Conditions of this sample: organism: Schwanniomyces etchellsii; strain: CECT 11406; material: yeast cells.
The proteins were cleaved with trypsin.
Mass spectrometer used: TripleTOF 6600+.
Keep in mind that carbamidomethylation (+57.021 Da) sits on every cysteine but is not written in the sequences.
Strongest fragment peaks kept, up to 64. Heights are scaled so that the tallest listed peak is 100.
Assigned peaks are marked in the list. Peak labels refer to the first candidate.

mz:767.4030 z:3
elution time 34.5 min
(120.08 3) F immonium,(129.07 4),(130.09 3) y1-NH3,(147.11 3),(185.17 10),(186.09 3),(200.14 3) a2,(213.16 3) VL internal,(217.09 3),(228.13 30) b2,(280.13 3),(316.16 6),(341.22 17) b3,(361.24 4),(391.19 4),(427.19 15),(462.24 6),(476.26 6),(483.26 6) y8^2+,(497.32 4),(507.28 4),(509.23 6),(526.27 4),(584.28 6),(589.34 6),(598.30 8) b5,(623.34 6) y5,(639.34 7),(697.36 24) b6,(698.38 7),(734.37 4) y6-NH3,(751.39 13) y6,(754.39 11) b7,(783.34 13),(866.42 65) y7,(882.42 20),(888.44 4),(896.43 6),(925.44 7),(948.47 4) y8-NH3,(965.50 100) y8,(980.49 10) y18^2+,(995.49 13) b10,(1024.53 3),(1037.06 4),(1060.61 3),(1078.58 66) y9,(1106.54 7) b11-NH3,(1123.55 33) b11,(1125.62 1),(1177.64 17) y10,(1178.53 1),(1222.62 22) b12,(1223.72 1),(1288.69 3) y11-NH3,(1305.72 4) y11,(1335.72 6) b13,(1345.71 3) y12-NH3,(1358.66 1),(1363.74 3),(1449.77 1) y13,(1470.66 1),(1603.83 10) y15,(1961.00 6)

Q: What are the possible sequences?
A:
  INLPCVGPSGQVLVDQFDTLK - 0.99

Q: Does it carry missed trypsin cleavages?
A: None.

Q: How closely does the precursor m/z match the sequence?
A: The mass error is -0.5 ppm, as the calculated m/z is 767.4033.